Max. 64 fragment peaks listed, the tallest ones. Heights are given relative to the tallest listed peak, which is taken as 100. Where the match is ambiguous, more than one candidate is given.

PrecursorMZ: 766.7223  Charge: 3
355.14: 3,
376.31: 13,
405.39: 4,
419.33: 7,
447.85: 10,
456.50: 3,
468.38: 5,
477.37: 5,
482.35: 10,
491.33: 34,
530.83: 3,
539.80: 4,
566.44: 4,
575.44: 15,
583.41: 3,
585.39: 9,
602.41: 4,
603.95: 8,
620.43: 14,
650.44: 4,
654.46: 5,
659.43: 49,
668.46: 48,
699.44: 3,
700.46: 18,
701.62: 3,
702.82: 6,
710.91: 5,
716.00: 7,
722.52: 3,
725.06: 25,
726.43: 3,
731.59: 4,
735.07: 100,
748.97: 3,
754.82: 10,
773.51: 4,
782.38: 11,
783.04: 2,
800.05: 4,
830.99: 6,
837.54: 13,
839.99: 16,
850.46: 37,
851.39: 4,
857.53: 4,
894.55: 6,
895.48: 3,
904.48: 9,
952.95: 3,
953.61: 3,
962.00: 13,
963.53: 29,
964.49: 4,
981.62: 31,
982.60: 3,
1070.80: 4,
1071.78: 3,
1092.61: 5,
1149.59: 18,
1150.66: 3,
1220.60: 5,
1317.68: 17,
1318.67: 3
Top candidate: [+229.1629]-ILEDHGSPAGEIDDEDK[+229.1629], probability 99%
PTMs: a TMT 6/10/11-plex tag on the N-terminus and a TMT 6/10/11-plex tag on K17
Molecular formula: C92[13C]8H158N22[15N]2O37
Calculated mass: 2297.1429 Da
Precursor mass error: +1.0 ppm
Backbone bonds with an ion: 15 of 16
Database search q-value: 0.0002
Protein match: Pericentriolar material 1 protein (PCM1, Q15154)
Organism: Homo sapiens
Peak annotations: {"y1": 376.31, "b5^2": 419.33, "b6^2": 447.85, "b2": 456.50, "y6^2 or b7-18^2": 482.35, "y2": 491.33, "b8^2": 539.80, "y8^2 or b9^2": 575.44, "b3": 585.39, "b10^2": 603.95, "y3": 620.43, "y10^2": 659.43, "b11^2": 668.46, "b4": 700.46, "b4 M+1": 701.62, "y11^2": 702.82, "b12^2": 725.06, "y12^2": 731.59, "b13^2": 782.38, "y13^2": 800.05, "b14-18^2": 830.99, "b5": 837.54, "b14^2": 839.99, "y5": 850.46, "y5 M+1": 851.39, "y14^2": 857.53, "b6": 894.55, "b15^2": 904.48, "b16^2": 962.00, "y6": 963.53, "y6 M+1": 964.49, "b7": 981.62, "b7 M+1": 982.60, "y7": 1092.61, "y8": 1149.59, "y8 M+1": 1150.66, "y9": 1220.60, "y10": 1317.68, "y10 M+1": 1318.67}

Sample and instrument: Species sampled: Homo sapiens. Conditions of this sample: run type: fraction series; strain: Jurkat; material: cells; health: T-cell acute lymphoblastic leukemia cell line; time: 4 hours; tmt channels: vehicle (DMSO) x3, ALV1 1 µM, ALV2 1 µM; fraction: 23. Protease: trypsin. Instrument: Orbitrap Fusion Lumos, CID. Fragment m/z values are accurate only to about 0.5.